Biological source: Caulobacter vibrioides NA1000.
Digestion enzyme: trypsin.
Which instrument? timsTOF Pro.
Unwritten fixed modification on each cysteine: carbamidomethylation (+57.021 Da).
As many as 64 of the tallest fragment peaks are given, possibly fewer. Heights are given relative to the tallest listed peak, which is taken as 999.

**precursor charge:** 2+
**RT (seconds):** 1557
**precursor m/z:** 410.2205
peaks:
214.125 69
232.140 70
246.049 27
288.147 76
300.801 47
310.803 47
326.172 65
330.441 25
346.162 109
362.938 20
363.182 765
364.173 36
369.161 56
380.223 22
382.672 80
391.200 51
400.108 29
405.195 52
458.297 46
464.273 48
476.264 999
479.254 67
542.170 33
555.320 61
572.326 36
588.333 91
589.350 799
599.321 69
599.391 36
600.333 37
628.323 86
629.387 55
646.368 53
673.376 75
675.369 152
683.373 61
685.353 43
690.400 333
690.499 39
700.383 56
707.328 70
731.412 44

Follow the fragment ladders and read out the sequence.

Neutral precursor mass: 818.426 Da, from m/z 410.2205 at charge 2+.

y series, C-terminal end first, starting from the mass of water plus a proton (19.018):
y2 232.140: +213.122 = a gap that may be G + R, or N + V (this step gives no order)
y3 363.182: +131.042 = M
y4 476.264: +113.082 = L/I
y5 589.350: +113.086 = L/I
y6 690.400: +101.050 = T
Final y -> MH+: 129.03 = E

Reading, N- to C-terminus: ETLLM{213.122} (unresolved stretches are given as masses). I and L are not distinguished.

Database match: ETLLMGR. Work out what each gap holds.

213.122 Da is GR, whose residues add up to 213.123.
Total: 818.432 Da calculated, 818.426 Da from the precursor.

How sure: 90%
Peak identities:
* 232.140 = y2
* 326.172 = b3-H2O
* 363.182 = y3
* 476.264 = y4
* 572.326 = y5-NH3
* 589.350 = y5
* 673.376 = y6-NH3
* 690.400 = y6